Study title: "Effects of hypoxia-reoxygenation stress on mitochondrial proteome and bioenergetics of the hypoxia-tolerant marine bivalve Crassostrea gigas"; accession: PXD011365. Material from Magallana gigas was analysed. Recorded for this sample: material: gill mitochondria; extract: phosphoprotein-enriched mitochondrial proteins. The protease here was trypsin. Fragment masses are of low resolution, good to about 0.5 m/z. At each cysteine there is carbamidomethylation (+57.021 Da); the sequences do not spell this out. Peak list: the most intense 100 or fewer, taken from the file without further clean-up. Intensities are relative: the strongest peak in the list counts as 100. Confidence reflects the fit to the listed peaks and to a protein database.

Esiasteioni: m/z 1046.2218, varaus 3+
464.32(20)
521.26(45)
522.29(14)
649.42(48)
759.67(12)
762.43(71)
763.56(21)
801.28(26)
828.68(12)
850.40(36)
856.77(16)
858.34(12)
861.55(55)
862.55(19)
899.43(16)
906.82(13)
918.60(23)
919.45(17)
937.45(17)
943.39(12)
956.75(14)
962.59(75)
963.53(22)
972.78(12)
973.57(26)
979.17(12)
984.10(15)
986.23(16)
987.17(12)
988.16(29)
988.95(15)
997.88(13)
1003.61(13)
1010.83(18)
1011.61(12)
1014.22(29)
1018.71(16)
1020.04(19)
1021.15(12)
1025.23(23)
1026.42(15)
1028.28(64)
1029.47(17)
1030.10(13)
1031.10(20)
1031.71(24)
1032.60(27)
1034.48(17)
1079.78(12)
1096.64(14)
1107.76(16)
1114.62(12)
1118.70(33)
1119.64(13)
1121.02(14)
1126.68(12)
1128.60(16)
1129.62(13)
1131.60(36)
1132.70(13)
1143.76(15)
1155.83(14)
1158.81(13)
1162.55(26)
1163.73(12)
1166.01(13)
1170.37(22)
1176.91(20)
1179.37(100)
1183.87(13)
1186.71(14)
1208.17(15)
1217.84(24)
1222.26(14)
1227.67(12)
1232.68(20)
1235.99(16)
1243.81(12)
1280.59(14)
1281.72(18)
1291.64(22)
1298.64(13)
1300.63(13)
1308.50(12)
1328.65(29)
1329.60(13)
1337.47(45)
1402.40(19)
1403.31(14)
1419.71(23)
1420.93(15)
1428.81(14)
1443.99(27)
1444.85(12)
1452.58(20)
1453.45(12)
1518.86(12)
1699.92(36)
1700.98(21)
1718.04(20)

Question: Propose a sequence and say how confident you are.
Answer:
  TMTELQQSIVTTLATVQESLTVLQGMVSK (confidence 0.99)

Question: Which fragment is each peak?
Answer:
y4	464.32
y5	521.26
y5 iso1	522.29
y6	649.42
b14++	759.67
y7	762.43
y7 iso1	763.56
b16-H2O++	850.40
y8	861.55
y8 iso1	862.55
y9	962.59
y9 iso1	963.53
b18-H2O++	979.17
b18++	988.16
y19++	1003.61
b19++	1031.71
b9	1032.60
b10	1131.60
b10 iso1	1132.70
y11	1162.55
y11 iso1	1163.73
b22-H2O++	1179.37
b11	1232.68
y12	1291.64
b25++	1337.47
y26++	1402.40
y13	1419.71
b13-H2O	1428.81
b27++ or y27++	1452.58
y14	1518.86
b16-H2O	1699.92
b16-H2O iso1	1700.98

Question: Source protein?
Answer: Peroxisomal membrane protein PEX14 (A0A8W8K083), residues 157 to 185.

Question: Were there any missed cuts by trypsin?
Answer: No missed sites.

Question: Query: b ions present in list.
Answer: b9, b10, b11, b14, b18, b19 and b25.